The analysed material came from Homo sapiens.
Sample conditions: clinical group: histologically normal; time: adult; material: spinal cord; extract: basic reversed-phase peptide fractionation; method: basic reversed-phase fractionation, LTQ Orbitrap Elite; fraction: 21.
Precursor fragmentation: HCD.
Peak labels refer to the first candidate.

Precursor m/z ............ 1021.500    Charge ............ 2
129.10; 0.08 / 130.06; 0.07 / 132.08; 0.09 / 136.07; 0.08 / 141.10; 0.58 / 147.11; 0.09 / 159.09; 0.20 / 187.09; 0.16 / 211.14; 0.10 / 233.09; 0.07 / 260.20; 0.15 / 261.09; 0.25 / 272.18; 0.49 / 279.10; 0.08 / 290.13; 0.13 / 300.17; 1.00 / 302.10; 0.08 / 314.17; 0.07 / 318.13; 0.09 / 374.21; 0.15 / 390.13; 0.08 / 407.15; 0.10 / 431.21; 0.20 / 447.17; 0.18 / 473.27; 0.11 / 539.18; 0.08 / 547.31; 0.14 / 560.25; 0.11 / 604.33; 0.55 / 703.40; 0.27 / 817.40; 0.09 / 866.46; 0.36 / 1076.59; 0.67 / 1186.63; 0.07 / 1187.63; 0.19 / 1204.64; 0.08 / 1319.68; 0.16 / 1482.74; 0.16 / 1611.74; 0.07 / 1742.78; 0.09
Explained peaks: y1 +K (147.11), y2 +L (260.20), y5 +SAE (547.31), y6 +G (604.33), y7 +V (703.40), y8 +Y (866.46), y10 +PL (1076.59), y12 +DQ (1319.68), y13 +Y (1482.74), b2 +IW (300.17), b3 +M (431.21), b4 +E (560.25), y1-H2O (129.10), y11-NH3 (1187.63), a2 (272.18), PL internal (211.14), ME-CO internal (233.09), ME internal (261.09), YD internal (279.10), WM-CO internal (290.13), AEL internal (314.17), WM internal (318.13), PLY internal (374.21), YDQ internal (407.15), WME internal (447.17), PLYV internal (473.27), MEYD internal (539.18), imm. Y (136.07), imm. W (159.09)
Top candidate: IWMEYDQPLYVGSAELK
Match probability: 0.99
Alternative assignments: none close
PTMs: none
Theoretical neutral mass: 2040.9867 Da
From protein: Contactin-associated protein 1 (CNTNAP1, P78357)
Location: 907-923